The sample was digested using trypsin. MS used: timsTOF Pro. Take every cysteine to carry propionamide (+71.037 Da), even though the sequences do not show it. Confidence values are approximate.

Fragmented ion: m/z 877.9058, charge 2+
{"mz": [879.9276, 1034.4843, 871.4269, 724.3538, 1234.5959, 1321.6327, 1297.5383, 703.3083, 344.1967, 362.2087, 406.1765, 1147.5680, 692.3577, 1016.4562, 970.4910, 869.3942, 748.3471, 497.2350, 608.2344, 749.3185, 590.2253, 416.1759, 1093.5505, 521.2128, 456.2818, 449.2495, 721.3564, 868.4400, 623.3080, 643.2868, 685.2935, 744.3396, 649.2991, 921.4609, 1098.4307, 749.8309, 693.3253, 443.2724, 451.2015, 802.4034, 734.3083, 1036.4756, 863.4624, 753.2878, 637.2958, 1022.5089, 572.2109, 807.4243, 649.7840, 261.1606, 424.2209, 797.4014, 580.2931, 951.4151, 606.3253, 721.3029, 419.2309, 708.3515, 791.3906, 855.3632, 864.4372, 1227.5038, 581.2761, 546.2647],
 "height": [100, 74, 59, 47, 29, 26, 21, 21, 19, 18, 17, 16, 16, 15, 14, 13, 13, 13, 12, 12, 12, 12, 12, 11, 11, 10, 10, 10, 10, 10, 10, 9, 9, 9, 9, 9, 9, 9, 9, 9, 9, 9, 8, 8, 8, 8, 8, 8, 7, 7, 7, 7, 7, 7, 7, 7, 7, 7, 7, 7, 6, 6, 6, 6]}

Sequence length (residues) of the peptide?
Number of residues: 15.

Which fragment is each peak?
internal IYF at 424.2209; b6-H2O at 590.2253; b6 at 608.2344; y5 at 623.3080; b7-H2O at 703.3083; y6 at 724.3538; y12 2+ at 748.3471; y7-CH4SO at 807.4243; precursor-NH3 2+ at 869.3942; y7 at 871.4269; y8-CH4SO at 970.4910; y8 at 1034.4843; y9 at 1147.5680; y10 at 1234.5959; y11 at 1321.6327

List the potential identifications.
STACSSIYFTM[+15.9949]ESLK
How sure: 99%